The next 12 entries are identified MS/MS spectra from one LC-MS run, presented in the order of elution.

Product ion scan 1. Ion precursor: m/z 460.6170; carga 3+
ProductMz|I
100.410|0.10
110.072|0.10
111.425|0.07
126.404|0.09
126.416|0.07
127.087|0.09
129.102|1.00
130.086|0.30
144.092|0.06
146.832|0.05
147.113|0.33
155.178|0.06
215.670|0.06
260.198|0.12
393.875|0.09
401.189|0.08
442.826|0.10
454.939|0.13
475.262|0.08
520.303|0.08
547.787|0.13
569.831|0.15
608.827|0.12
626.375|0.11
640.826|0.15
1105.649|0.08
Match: KLVANHKETVLK
Estimated confidence: probable
Peak identities: imm(H) at 110.072 | y1-H2O at 129.102 | y1-NH3 at 130.086 | y1 at 147.113 | y2 at 260.198 | prec-NH3+++ at 454.939 | y9++ at 520.303 | y10++ at 569.831 | y11++ at 626.375

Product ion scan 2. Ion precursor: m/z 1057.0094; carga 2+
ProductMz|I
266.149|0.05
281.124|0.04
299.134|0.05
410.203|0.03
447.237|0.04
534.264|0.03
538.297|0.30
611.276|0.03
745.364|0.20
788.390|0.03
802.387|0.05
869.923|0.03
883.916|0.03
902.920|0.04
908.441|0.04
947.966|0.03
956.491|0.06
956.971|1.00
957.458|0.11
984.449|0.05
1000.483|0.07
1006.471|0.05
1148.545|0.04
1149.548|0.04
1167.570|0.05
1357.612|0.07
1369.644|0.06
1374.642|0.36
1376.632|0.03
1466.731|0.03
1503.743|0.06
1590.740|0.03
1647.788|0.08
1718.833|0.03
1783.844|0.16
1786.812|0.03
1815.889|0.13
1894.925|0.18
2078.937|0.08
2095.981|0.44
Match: NSPPAGSKPEAANFPNSHYK
Estimated confidence: probable
Peak identities: int(PPA) at 266.149 | b3-H2O at 281.124 | b3 at 299.134 | int(PPAGS) at 410.203 | y3 at 447.237 | y4 at 534.264 | int(PPAGSK) at 538.297 | b7 at 611.276 | y6 at 745.364 | y18-NH3++ at 947.966 | y8 at 1006.471 | y10 at 1148.545 | y10 iso1 at 1149.548 | y12-NH3 at 1357.612 | y12 at 1374.642 | b18-NH3 at 1786.812 | y18-NH3 at 1894.925

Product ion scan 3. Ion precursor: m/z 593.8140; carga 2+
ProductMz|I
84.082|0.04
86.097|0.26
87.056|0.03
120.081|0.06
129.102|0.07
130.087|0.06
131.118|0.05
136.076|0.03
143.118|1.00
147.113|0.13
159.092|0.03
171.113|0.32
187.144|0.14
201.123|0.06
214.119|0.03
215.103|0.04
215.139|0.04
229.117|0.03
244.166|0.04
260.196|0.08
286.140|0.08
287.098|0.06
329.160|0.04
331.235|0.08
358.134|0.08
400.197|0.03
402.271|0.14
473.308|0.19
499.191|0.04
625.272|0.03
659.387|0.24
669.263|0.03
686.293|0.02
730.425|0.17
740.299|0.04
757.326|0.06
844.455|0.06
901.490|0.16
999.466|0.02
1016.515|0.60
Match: AVDGNAWAAALK
Estimated confidence: confident
Peak identities: imm(K-NH3) at 84.082 | imm(L/I) at 86.097 | imm(N) at 87.056 | y1-H2O at 129.102 | y1-NH3 at 130.087 | a2 at 143.118 | y1 at 147.113 | imm(W) at 159.092 | b2 at 171.113 | int(AAA) at 214.119 | int(VD) at 215.103 | y2 at 260.196 | b3 at 286.140 | int(DGN) at 287.098 | int(AWA) at 329.160 | y3 at 331.235 | int(DGNA) at 358.134 | int(AWAA) at 400.197 | y4 at 402.271 | y5 at 473.308 | y6 at 659.387 | y7 at 730.425 | y9 at 901.490 | y10 at 1016.515

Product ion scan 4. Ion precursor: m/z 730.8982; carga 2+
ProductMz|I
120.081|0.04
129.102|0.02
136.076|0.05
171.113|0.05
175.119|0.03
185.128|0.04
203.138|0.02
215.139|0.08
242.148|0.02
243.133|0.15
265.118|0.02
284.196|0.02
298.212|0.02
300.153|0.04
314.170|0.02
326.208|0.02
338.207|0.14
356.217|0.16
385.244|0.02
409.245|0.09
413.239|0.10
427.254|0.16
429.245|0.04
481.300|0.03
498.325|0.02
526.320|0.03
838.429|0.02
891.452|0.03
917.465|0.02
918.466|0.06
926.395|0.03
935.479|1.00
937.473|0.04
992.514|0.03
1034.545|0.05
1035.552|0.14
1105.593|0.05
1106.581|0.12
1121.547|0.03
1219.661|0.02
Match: ELLAVPTSSTVSTR
Estimated confidence: probable
Peak identities: int(AV) at 171.113 | y1 at 175.119 | int(LA) at 185.128 | a2 at 215.139 | b2 at 243.133 | int(LAV) at 284.196 | int(LLA) at 298.212 | b3-H2O at 338.207 | b3 at 356.217 | b4-H2O at 409.245 | b4 at 427.254 | a5 at 498.325 | b5 at 526.320 | y8 at 838.429 | y9-H2O at 917.465 | y9 at 935.479 | y10 at 1034.545

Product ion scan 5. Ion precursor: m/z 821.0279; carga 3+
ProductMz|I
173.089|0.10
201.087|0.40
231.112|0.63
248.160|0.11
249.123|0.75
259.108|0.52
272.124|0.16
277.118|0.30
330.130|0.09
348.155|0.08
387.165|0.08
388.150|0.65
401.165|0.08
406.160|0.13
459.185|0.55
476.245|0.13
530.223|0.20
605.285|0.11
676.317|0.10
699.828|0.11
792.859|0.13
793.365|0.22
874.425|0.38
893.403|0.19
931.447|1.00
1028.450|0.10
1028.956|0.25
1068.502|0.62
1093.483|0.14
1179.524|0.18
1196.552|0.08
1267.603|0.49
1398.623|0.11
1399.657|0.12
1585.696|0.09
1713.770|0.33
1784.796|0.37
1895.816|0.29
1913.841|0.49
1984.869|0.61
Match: EFEAAEAEWMAQHGPTAENNTK
Estimated confidence: confident
Peak identities: y3-NH3++ at 173.089 | int(EA) at 201.087 | y2 at 248.160 | a2 at 249.123 | b2-H2O at 259.108 | int(EAA) at 272.124 | b2 at 277.118 | int(EAE) at 330.130 | int(FEA) at 348.155 | int(AEW) at 387.165 | b3-H2O at 388.150 | int(EAAE) at 401.165 | b3 at 406.160 | b4-H2O at 459.185 | y4 at 476.245 | b5-H2O at 530.223 | y5 at 605.285 | y6 at 676.317 | y13++ at 699.828 | y14++ at 792.859 | y14++ iso1 at 793.365 | y8 at 874.425 | y9 at 931.447 | y19++ at 1028.450 | y10 at 1068.502 | y11-NH3 at 1179.524 | y11 at 1196.552 | y12 at 1267.603 | y13 at 1398.623 | y15 at 1713.770 | y16 at 1784.796 | y17-H2O at 1895.816 | y17 at 1913.841 | y18 at 1984.869

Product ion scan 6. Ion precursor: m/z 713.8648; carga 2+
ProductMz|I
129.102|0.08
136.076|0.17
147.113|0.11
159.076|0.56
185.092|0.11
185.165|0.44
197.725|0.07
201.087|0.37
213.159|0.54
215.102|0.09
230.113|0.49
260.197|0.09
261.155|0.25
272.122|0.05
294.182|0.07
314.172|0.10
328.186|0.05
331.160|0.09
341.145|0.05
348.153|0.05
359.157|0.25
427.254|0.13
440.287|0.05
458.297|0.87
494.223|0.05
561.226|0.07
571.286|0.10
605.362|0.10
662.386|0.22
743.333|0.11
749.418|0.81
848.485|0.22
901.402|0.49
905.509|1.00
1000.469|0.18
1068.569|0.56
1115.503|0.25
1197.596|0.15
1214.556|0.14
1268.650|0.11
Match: SAAEYGVSGFPTIK
Estimated confidence: confident
Peak identities: y1-H2O at 129.102 | imm(Y) at 136.076 | y1 at 147.113 | b2 at 159.076 | int(AE) at 201.087 | b3 at 230.113 | y2 at 260.197 | int(AAE) at 272.122 | a4 at 331.160 | b4-H2O at 341.145 | b4 at 359.157 | y4-H2O at 440.287 | y4 at 458.297 | b6-H2O at 561.226 | y5 at 605.362 | y6 at 662.386 | y7 at 749.418 | y8 at 848.485 | y9 at 905.509 | y10 at 1068.569 | y12 at 1268.650
Likely co-fragmented peptide: VLVDVGTGDNFYK/2 at m/z 713.86, with b2 at 213.159 | b4 at 427.254 | y4 at 571.286 | y6 at 743.333 | y8 at 901.402 | y9 at 1000.469 | y10 at 1115.503

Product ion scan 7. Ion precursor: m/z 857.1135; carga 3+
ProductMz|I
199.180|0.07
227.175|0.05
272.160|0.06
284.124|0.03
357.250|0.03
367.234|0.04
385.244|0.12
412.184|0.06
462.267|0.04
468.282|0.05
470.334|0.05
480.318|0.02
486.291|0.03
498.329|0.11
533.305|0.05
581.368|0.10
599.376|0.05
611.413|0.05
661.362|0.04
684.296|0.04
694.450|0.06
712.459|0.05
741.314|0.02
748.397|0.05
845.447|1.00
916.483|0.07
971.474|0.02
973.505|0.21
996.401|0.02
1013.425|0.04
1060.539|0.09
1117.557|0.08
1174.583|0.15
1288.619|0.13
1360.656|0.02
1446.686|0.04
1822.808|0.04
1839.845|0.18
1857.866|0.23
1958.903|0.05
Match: IITGILTPGEQSANGGSGAPSQASSLR
Estimated confidence: confident
Peak identities: a2 at 199.180 | b2 at 227.175 | int(ITG) at 272.160 | int(PGE) at 284.124 | a4 at 357.250 | b4-H2O at 367.234 | b4 at 385.244 | int(PGEQ) at 412.184 | y4 at 462.267 | a5 at 470.334 | b5-H2O at 480.318 | b5 at 498.329 | y5 at 533.305 | b6 at 611.413 | y6 at 661.362 | b7-H2O at 694.450 | b7 at 712.459 | y7 at 748.397 | y8 at 845.447 | y9 at 916.483 | y10 at 973.505 | y11 at 1060.539 | y12 at 1117.557 | y13 at 1174.583 | y14 at 1288.619 | y16 at 1446.686 | y20-H2O at 1839.845 | y20 at 1857.866 | y21 at 1958.903

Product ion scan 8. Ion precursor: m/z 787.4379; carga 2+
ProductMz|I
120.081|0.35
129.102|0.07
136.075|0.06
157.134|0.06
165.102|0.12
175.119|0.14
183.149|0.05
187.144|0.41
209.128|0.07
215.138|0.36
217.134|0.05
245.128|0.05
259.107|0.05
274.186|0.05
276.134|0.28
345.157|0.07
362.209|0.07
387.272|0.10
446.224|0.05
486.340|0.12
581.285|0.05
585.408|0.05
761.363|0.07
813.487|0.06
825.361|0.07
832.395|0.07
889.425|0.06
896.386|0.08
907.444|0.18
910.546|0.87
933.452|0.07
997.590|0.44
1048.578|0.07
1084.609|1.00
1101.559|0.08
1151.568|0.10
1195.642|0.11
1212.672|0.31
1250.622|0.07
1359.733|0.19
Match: TLFQSSPNNVVLVR
Estimated confidence: confident
Peak identities: imm(F) at 120.081 | y1 at 175.119 | a2 at 187.144 | b2 at 215.138 | y2 at 274.186 | int(FQ) at 276.134 | b3 at 362.209 | y3 at 387.272 | y4 at 486.340 | y5 at 585.408 | y7 at 813.487 | y8 at 910.546 | y9 at 997.590 | y10 at 1084.609 | y11-NH3 at 1195.642 | y11 at 1212.672 | y12 at 1359.733

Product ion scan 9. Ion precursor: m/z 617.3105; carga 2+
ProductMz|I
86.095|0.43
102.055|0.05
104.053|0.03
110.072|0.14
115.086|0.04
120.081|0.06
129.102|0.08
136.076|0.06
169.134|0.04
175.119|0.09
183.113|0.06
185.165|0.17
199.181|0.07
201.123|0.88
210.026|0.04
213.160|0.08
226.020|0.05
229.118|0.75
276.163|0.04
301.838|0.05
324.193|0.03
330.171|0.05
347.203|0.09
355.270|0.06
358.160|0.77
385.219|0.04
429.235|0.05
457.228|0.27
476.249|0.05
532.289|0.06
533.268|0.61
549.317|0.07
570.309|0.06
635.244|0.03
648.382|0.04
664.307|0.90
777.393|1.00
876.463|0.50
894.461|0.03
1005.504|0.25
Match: DLEVIMGEATR
Estimated confidence: confident
Peak identities: imm(L/I) at 86.095 | imm(E) at 102.055 | imm(M) at 104.053 | y1 at 175.119 | int(VI-CO) at 185.165 | a2 at 201.123 | int(VI) at 213.160 | b2 at 229.118 | y2 at 276.163 | y3 at 347.203 | b3 at 358.160 | a4 at 429.235 | b4 at 457.228 | y4 at 476.249 | y5 at 533.268 | b5 at 570.309 | y6 at 664.307 | y7 at 777.393 | y8 at 876.463 | y9 at 1005.504

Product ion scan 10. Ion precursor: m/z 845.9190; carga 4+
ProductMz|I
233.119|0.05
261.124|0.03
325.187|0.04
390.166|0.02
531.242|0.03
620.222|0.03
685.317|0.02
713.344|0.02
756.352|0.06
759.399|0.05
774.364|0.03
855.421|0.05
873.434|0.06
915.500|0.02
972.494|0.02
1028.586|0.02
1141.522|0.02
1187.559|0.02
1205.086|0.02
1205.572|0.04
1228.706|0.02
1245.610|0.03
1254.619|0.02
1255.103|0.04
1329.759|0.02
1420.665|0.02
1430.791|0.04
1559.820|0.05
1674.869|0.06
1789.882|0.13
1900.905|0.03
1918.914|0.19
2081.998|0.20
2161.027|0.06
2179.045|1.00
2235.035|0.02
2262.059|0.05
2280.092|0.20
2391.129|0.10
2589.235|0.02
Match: AASIADSSAVVETPYEDDETTSLLRPQQSTAK
Estimated confidence: probable
Peak identities: int(PY) at 261.124 | b4-H2O at 325.187 | int(PYE) at 390.166 | int(PYEDD) at 620.222 | b8-H2O at 685.317 | b9-H2O at 756.352 | y7 at 759.399 | b9 at 774.364 | b10-H2O at 855.421 | b10 at 873.434 | y8 at 915.500 | b11 at 972.494 | y9 at 1028.586 | y21++ at 1205.086 | y11 at 1228.706 | y22-H2O++ at 1245.610 | y22++ at 1254.619 | y12 at 1329.759 | y13 at 1430.791 | y14 at 1559.820 | y15 at 1674.869 | y16 at 1789.882 | y17-H2O at 1900.905 | y17 at 1918.914 | y18 at 2081.998 | y19-H2O at 2161.027 | y19 at 2179.045 | y20-H2O at 2262.059 | y20 at 2280.092 | y21-H2O at 2391.129 | y23-H2O at 2589.235

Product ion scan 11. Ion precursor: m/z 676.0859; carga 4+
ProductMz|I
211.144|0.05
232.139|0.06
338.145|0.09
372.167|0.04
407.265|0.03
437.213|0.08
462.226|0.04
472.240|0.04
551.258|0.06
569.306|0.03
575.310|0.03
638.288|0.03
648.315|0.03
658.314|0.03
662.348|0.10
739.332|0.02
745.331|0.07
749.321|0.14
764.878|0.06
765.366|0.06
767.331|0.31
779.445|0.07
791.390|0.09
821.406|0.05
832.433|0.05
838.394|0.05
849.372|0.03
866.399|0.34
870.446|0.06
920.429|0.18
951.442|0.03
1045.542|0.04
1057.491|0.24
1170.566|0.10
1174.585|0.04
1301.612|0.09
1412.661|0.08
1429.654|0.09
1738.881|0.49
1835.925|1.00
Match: AEHVNSEVPPIVQMLHEESLTEGR
Estimated confidence: confident
Peak identities: int(PI) at 211.144 | y2 at 232.139 | b3 at 338.145 | int(VPPI) at 407.265 | b4 at 437.213 | y4 at 462.226 | b5 at 551.258 | int(PIVQM) at 569.306 | y5 at 575.310 | b6 at 638.288 | y6 at 662.348 | a7 at 739.332 | b7-H2O at 749.321 | y13++ at 764.878 | b7 at 767.331 | y7 at 791.390 | y14++ at 821.406 | b8-NH3 at 849.372 | b8 at 866.399 | y8 at 920.429 | y9 at 1057.491 | y10 at 1170.566 | y11 at 1301.612 | y12-NH3 at 1412.661 | y12 at 1429.654 | y15 at 1738.881 | y16 at 1835.925

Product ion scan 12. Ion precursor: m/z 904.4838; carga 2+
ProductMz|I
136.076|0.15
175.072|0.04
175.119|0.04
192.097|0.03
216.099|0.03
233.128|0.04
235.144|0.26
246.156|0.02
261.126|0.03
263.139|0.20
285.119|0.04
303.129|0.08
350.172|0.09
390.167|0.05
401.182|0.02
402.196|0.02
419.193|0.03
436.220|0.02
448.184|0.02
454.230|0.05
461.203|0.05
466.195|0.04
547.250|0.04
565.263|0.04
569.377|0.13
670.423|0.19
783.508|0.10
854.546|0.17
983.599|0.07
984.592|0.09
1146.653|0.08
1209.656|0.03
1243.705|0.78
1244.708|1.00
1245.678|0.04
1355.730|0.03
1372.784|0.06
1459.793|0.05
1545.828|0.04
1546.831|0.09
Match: YVSSQPYEAITPLLAR
Estimated confidence: confident
Peak identities: imm(Y) at 136.076 | int(SS) at 175.072 | y1 at 175.119 | int(SQ) at 216.099 | a2 at 235.144 | y2 at 246.156 | b2 at 263.139 | int(SSQ-H2O) at 285.119 | int(SSQ) at 303.129 | b3 at 350.172 | int(PYE) at 390.167 | int(VSSQ) at 402.196 | b4-H2O at 419.193 | int(PYEA) at 461.203 | b5-H2O at 547.250 | b5 at 565.263 | y5 at 569.377 | y6 at 670.423 | y7 at 783.508 | y8 at 854.546 | y10 at 1146.653 | y11 at 1243.705 | y11 iso1 at 1244.708 | y14 at 1545.828

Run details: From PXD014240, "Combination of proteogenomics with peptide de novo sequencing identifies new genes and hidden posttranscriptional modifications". Sample origin: Sordaria macrospora. Sample details: strain: R19027 (wild type); genotype: wild type; genome: PRJNA391581; material: mycelium; time: 7 days; medium: BMM liquid medium; method: trypsin digestion, pH 8. Proteolytic enzyme: trypsin.